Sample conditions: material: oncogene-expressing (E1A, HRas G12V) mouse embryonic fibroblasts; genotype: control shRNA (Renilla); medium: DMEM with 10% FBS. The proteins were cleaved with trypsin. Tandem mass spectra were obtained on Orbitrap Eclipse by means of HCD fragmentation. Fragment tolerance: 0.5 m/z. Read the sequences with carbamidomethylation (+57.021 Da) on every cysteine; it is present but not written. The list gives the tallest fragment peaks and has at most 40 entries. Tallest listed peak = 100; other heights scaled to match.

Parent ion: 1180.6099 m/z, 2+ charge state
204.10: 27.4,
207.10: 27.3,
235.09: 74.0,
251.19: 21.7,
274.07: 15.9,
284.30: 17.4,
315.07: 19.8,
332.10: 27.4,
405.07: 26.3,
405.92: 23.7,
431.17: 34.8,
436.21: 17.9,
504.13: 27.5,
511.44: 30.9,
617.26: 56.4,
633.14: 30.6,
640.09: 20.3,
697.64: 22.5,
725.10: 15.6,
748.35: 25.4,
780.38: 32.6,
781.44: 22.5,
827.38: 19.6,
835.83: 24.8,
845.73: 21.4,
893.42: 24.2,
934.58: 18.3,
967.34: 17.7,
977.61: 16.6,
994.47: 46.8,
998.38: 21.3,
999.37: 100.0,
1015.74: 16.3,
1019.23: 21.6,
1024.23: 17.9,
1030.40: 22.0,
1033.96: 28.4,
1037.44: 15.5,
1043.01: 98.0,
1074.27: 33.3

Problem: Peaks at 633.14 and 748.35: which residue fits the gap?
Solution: A difference of 115.21 is observed; it matches aspartate (D), residue mass 115.03.

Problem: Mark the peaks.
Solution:
y2	204.10
y3-NH3	315.07
y3	332.10
y4	431.17
y6	633.14
y7	748.35
b7	780.38
b8	893.42
y18++	994.47
y9	998.38
y19++	1043.01

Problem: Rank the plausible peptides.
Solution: IYPHGLVLLDLQSYDSDVQGK (confidence 99%)